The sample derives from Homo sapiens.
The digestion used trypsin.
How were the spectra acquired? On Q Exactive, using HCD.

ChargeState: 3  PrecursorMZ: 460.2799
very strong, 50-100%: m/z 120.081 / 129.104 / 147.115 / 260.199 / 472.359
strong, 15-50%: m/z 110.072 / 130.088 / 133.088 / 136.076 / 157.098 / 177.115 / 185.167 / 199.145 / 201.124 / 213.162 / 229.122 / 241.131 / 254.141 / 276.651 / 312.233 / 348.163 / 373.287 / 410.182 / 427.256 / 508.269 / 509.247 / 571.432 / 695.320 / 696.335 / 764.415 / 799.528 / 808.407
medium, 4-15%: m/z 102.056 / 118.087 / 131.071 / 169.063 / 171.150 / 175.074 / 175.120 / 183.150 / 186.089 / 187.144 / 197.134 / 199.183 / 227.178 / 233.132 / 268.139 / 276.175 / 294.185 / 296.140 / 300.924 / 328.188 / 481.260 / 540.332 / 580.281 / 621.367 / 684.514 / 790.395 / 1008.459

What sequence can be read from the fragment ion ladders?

Precursor: m/z 460.2799; charge: 3+; neutral mass: 1377.818 Da.

y series, C-terminal residue first, counted from water plus a proton (19.018):
y1 147.115: +128.097 = K
y2 260.199: +113.084 = L/I
y3 373.287: +113.088 = L/I
y4 472.359: +99.072 = V
y5 571.432: +99.073 = V
y6 684.514: +113.082 = L/I
y7 799.528: +115.014 = D
The last y ion falls 579.30 short of MH+, which corresponds to a gap that this step does not resolve

b series, N-terminal end first, starting from the mass of a proton (1.007):
b 296.140: +295.133 = a gap that this step does not resolve
b 410.182: +114.042 = N
b 509.247: +99.065 = V
b 580.281: +71.034 = A
b 695.320: +115.039 = D
b 808.407: +113.087 = L/I

These singly charged ions give only part of the sequence: [gap 295.133]NVADLVVLLK. L = Leu or Ile.

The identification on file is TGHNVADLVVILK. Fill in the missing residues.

295.133 = TGH (calculated 295.128)
Its calculated mass is 1377.798 Da, and the precursor gives 1377.818.

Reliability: very strong, 99%
Peak identities: [(129.104, "y1-H2O"), (260.199, "y2"), (147.115, "y1"), (472.359, "y4"), (695.320, "b7"), (571.432, "y5"), (509.247, "b5"), (808.407, "b8"), (373.287, "y3"), (799.528, "y7"), (410.182, "b4"), (130.088, "y1-NH3"), (348.163, "b7 2+"), (312.233, "internal LVV"), (110.072, "Imm-H"), (328.188, "internal DLV"), (268.139, "a3"), (580.281, "b6"), (684.514, "y6"), (790.395, "b8-H2O"), (296.140, "b3"), (481.260, "a5"), (187.144, "y3 2+")]